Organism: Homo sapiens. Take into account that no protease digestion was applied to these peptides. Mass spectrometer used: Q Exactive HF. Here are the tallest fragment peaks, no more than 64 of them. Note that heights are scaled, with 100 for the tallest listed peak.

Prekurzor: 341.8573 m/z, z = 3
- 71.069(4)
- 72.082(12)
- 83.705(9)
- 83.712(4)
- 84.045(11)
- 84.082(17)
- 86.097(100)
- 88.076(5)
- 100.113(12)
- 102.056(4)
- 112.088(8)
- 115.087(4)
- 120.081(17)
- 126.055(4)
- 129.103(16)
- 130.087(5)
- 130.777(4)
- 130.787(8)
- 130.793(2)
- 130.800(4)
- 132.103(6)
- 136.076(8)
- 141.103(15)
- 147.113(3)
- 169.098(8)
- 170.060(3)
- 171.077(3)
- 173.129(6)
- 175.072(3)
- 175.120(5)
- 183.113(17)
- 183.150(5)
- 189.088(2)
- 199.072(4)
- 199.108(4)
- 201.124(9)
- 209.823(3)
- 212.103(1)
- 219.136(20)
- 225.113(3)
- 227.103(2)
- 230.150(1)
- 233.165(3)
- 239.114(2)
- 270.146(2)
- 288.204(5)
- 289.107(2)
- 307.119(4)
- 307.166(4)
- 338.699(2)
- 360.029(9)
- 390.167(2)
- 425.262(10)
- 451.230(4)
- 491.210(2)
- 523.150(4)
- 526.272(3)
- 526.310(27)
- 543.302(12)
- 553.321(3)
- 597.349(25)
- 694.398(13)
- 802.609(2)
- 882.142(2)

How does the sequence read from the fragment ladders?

The neutral mass of the precursor (m/z 341.8573, 3+) is 1022.550 Da.

y fragments, read from the C-terminus, starting with one water and one proton (19.018):
y1 175.120: +156.102 = R
y2 288.204: +113.084 = L/I
y3 425.262: +137.058 = H
y4 526.310: +101.048 = T
y5 597.349: +71.039 = A
y6 694.398: +97.049 = P
Final y -> MH+: 329.16 = a stretch of undetermined residues

Together the steps give <329.16>PATHLR, with each open stretch written as its mass. L is written for L/I.

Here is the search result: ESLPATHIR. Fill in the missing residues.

329.16: ESL, 329.159 by calculation
Peptide mass: 1022.551 Da (calculated).

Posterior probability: 99%
Assigned peaks:
  84.05 imm(E-H2O)
  86.10 imm(L/I)
  102.06 a1
  112.09 imm(R-NH3)
  175.12 y1
  189.09 a2
  199.07 b2-H2O
  270.15 internal-PAT
  288.20 y2
  338.70 y6-H2O++
  425.26 y3
  526.31 y4
  597.35 y5
  694.40 y6